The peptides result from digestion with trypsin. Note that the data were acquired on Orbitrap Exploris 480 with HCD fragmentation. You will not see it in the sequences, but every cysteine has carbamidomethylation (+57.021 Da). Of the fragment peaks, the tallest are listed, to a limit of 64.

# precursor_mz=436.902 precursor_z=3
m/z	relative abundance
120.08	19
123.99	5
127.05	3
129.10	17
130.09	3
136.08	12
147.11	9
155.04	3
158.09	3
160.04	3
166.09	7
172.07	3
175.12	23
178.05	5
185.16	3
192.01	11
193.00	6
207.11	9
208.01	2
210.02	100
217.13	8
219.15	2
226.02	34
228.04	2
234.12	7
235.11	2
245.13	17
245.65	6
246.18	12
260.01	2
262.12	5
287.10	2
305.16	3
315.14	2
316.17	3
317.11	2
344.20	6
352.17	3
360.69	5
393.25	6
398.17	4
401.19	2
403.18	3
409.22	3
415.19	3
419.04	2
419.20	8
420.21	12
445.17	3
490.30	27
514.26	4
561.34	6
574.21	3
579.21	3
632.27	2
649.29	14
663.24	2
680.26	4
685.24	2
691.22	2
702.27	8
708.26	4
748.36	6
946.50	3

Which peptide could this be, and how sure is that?
AYKDGNVAPFVK, 99%

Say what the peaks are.
m/z 120.08: imm. F
m/z 129.10: y1-H2O
m/z 130.09: y1-NH3
m/z 136.08: imm. Y
m/z 147.11: y1
m/z 207.11: a2
m/z 235.11: b2
m/z 245.65: y4++
m/z 246.18: y2
m/z 287.10: int(DGN)
m/z 316.17: int(APF)
m/z 344.20: int(PFV)
m/z 393.25: y3
m/z 415.19: int(KDGN)
m/z 490.30: y4
m/z 561.34: y5
m/z 632.27: b6-NH3
m/z 649.29: b6
m/z 748.36: b7
m/z 946.50: y9

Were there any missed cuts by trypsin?
After K3; 1 in total.

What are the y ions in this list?
y1, y2, y3, y4, y5 and y9.

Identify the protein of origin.
Protein disulfide-isomerase (Gm pdil-1, I7FST9, Glycine max), residues 367 to 378; number of other genes with the same peptide: 2.